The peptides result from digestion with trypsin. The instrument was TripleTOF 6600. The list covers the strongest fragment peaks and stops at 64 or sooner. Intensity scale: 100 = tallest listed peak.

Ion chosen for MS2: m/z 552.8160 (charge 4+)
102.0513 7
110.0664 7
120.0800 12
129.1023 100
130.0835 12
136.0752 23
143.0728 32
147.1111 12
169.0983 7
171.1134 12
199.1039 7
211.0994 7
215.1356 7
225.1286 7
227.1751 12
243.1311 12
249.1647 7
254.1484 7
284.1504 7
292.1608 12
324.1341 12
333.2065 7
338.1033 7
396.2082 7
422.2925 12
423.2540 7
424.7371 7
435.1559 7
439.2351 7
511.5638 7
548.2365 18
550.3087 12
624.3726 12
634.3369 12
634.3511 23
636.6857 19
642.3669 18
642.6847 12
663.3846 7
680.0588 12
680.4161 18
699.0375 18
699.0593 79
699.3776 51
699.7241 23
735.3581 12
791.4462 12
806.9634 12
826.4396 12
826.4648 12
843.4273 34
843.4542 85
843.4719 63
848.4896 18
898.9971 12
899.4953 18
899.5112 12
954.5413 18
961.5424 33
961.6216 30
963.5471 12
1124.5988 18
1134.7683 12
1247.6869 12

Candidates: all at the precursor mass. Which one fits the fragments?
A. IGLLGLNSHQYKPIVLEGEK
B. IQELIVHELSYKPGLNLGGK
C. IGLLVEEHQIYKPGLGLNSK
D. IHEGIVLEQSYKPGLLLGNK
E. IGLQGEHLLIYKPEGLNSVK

Answer: E

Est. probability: 99%
Explained peaks:
y1-H2O+ 129.1023
y8+ 843.4542
y19+++ 699.0593
b9+ 961.5424
imm(Y) 136.0752
y17+++ 642.3669
b8+ 848.4896
y16++ isotope 899.4953
y9-NH3+ 954.5413
y1-NH3+ 130.0835
y1+ 147.1111
b2+ 171.1134
internal GEH 324.1341
b15+++ 550.3087
y11++ 624.3726
y18+++ 680.0588
b7+ 735.3581
y8-NH3+ 826.4396
y16++ 898.9971
y16++ isotope 899.5112
y11+ 1247.6869
y3+ 333.2065
b8++ 424.7371